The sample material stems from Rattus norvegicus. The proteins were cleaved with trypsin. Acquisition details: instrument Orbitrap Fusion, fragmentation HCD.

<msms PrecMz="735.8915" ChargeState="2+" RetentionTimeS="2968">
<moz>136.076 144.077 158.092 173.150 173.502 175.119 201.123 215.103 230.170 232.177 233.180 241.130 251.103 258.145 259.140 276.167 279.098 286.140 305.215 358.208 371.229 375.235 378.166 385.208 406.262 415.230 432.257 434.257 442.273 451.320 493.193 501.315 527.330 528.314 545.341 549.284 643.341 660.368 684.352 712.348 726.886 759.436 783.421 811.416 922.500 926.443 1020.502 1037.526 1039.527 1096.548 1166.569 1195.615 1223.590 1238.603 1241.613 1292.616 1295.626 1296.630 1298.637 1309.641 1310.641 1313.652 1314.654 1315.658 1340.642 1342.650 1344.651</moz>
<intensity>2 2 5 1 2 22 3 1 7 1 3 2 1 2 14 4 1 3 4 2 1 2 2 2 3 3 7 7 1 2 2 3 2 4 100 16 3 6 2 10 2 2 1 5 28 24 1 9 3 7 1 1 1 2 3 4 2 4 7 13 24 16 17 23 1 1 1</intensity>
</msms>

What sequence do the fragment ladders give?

Precursor at m/z 735.8915 and 2+, hence neutral mass 1469.768 Da.

The y series goes from the C-terminus, and its starting value is water plus a proton (19.018):
y1 175.119: +156.101 = R
y2 276.167: +101.048 = T
y3 375.235: +99.068 = V
y4 432.257: +57.022 = G
y5 545.341: +113.084 = L/I
y6 660.368: +115.027 = D
y7 759.436: +99.068 = V
y8 922.500: +163.064 = Y
y9 1037.526: +115.026 = D
From the last y ion up to MH+: 433.25 = E with the terminal +304.21

The b ladder begins at 1.007 (a proton) and is read from the N-terminus:
b1 434.257: +433.250 = E with the terminal +304.21
b2 549.284: +115.027 = D
b3 712.348: +163.064 = Y
b4 811.416: +99.068 = V
b5 926.443: +115.027 = D
b6 1039.527: +113.084 = L/I
b7 1096.548: +57.021 = G
b8 1195.615: +99.067 = V
Taking water and the last b ion from MH+ leaves 257.15 = maybe R + T; order not shown

The match is the peptide [TMTpro]-EDYVDLGVTR. Its calculated mass is 1469.769 Da. The masses do not tell L from I, so that choice is not read from the ladders.

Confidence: 99%
Assigned peaks:
mz,ion
175.119,y1
276.167,y2
375.235,y3
432.257,y4
545.341,y5
660.368,y6
759.436,y7
922.500,y8
1037.526,y9
434.257,b1
549.284,b2
712.348,b3
811.416,b4
926.443,b5
1039.527,b6
1096.548,b7
1195.615,b8
158.092,y1-NH3
259.140,y2-NH3
358.208,y3-NH3
415.230,y4-NH3
527.330,y5-H2O
528.314,y5-NH3
643.341,y6-NH3
1020.502,y9-NH3
406.262,a1
684.352,a3
783.421,a4
726.886,precursor-H2O++
201.123,VT internal
215.103,VD internal
251.103,DY-CO internal
258.145,GVT internal
279.098,DY internal
286.140,DLG internal
371.229,LGVT internal
378.166,DYV internal
385.208,VDLG internal
493.193,DYVD internal
136.076,Y immonium
305.215,cleaved tag